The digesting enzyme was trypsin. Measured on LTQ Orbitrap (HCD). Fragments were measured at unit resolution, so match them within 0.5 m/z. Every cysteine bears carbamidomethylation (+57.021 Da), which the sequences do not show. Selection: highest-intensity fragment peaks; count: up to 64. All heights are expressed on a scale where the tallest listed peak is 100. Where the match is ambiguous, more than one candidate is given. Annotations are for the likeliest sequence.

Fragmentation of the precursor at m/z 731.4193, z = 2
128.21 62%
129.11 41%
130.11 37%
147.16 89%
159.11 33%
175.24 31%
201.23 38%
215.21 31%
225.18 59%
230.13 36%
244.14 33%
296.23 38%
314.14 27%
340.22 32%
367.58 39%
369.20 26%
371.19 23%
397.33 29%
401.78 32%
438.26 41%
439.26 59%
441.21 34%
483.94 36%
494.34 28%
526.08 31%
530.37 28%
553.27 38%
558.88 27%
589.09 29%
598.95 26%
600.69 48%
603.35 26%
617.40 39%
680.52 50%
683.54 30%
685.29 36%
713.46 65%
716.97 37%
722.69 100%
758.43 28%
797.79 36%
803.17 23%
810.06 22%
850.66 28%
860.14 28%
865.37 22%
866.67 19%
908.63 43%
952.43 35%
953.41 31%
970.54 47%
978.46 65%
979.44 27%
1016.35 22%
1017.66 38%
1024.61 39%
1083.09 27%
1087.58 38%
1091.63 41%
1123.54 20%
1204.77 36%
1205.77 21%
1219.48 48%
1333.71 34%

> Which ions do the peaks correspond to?
722.69 = precursor-H2O++, 147.16 = y1+, 978.46 = y9+, 680.52 = y6+, 1091.63 = y10+, 1204.77 = y11+, 230.13 = a2+, 1333.71 = y12+, 397.33 = y7++, 494.34 = y4+, 979.44 = y9+ isotope, 371.19 = b3+, 1205.77 = y11+ isotope

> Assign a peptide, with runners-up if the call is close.
KELIANLGEIYAK (prob. 99%)

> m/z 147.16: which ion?
m/z 147.16 is y1+: the last residue (K), charge 1+.

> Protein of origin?
EH domain-containing protein 1 (ehd1b, Q66HW2), residues 328 to 340.

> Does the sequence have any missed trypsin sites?
1: after K1.

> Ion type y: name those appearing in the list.
y1, y4, y6, y7, y9, y10, y11 and y12.